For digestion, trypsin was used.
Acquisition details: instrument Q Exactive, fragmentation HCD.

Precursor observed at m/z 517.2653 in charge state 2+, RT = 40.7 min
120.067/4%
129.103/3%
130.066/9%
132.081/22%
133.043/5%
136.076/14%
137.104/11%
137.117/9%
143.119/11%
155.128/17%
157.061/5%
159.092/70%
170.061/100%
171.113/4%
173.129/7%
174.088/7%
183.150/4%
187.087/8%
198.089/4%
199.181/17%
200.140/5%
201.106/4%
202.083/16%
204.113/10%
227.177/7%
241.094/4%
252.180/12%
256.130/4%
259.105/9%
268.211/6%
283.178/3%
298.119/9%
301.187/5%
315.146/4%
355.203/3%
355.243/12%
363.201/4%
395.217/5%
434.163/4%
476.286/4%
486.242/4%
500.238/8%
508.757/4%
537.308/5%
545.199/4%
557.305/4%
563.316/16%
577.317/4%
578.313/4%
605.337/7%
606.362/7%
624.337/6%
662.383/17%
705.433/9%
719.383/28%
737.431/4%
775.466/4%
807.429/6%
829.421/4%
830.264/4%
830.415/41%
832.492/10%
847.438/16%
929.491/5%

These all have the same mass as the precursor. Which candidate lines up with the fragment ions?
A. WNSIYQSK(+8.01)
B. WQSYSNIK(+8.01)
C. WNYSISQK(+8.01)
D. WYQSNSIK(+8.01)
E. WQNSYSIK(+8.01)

E, i.e. WQNSYSIK(+8.01). Matching the b and y ions to the spectrum gives 2 for A, 5 for B, 2 for C, 4 for D and 7 for E.

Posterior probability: 99%
Peak identities: Y immonium (136.076) | y1-18 (137.117) | y1 (155.128) | W immonium (159.092) | y2 (268.211) | b2-17 (298.119) | b2 (315.146) | y3 (355.243) | parent-17(2+) (508.757) | y5 (605.337) | y6 (719.383) | y7-18 (829.421) | y7-17 (830.415) | y7 (847.438)